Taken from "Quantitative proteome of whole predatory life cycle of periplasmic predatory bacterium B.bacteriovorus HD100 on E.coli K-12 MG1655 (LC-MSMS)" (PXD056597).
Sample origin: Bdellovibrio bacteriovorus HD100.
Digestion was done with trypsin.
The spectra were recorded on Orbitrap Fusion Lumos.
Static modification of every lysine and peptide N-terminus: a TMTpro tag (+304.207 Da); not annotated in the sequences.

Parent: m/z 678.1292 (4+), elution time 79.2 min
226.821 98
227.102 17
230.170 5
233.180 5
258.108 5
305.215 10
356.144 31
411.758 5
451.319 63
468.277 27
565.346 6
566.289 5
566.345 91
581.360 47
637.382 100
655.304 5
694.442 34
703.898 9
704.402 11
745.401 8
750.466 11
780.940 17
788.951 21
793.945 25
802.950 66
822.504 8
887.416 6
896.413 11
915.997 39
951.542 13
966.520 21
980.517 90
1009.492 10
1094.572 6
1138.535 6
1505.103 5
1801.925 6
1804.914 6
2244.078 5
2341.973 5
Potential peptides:
#1 YLIQELGREPTPEEIADK [firm]
Theoretical neutral mass: 2708.4882 Da; Precursor mass error: -0.2 ppm; Bonds covered: 12 of 17; Organism: Bdellovibrio bacteriovorus
Fragment annotation: 451.319 y1, 566.345 y2, 637.382 y3, 750.466 y4, 468.277 b1, 581.360 b2, 694.442 b3, 822.504 b4, 951.542 b5, 703.898 b9++, 802.950 b11++, 915.997 b13++, 980.517 b14++, 793.945 b11-H2O++, 227.102 int. EP, 258.108 int. QE, 356.144 int. PEE, 305.215 cleaved tag, 704.402 b9++ iso1